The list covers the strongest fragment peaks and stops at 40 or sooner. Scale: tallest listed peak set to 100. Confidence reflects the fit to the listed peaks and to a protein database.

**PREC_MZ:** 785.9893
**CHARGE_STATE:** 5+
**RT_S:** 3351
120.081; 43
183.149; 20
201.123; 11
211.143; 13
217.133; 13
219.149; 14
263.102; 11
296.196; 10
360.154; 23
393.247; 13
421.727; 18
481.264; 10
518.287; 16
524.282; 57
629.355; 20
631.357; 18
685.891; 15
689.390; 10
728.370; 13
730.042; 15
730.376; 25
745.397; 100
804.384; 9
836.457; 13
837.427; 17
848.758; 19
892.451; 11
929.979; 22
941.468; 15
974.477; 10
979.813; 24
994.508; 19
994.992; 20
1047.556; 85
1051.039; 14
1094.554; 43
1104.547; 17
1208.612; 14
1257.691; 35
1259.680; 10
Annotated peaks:
ion	m/z
F immonium	120.081
internal-IS	201.123
a2	219.149
internal-FD	263.102
internal-PFD	360.154
b7++	421.727
y8++	518.287
b5	631.357
b6-NH3	728.370
y18+++	730.042
y18+++ 13C	730.376
b6	745.397
b13-H2O++	804.384
y13++	837.427
y21+++	848.758
y22+++	892.451
y15++	929.979
y23+++	941.468
y24+++	979.813
y16++	994.508
y17++	1051.039
y18++	1094.554
b9	1104.547
b30+++	1208.612
Peptide call: VFRVENPFDFMENISLEGKTNFFEKRVGEYQR, probable
Mass error: -4.0 ppm | Bonds covered: 14 of 31 | Protein: Ribonucleoside-diphosphate reductase subunit M2 (RRM2, P31350) | Residues: 340-371 | Precursor neutral mass: 3924.910 Da

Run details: Source species: Homo sapiens. The protease here was trypsin. The technique used to fragment the peptides was HCD.